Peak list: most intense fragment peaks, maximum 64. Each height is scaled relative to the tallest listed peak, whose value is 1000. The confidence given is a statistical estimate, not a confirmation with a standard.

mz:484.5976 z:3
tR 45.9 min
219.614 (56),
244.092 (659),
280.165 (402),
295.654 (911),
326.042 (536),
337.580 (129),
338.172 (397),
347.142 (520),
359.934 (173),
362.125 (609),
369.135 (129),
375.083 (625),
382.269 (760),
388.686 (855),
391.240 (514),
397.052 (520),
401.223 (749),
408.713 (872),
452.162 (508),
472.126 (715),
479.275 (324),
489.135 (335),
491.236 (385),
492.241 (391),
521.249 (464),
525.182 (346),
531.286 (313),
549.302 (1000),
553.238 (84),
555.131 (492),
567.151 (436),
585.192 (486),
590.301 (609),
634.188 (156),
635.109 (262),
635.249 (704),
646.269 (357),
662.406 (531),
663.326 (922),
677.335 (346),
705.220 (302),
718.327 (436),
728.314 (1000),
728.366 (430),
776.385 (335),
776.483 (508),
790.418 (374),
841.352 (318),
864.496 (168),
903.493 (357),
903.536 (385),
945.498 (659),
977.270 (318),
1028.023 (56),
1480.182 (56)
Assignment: HQPQVSLLASIMK - 90%
Molecular formula: C64H110N18O18S | Theoretical neutral mass: 1450.7966 Da | Share of listed intensity explained: 19% | Bond coverage: 6 of 12 | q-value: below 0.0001 | Measured neutral mass: 1450.771 Da | Order not fixed by the main ion series: H1-Q4, A9-S10, I11-K13
Peak assignments:
549.302,y5
295.654,b5++
590.301,b5
391.240,y3
491.236,b4
790.418,b7
903.493,b8
677.335,b6
531.286,b10++

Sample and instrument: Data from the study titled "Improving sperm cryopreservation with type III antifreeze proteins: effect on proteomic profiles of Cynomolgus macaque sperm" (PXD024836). Sample conditions: organism: Macaca fascicularis; material: sperm. Peptides were generated by digestion with trypsin. Measured on timsTOF Pro.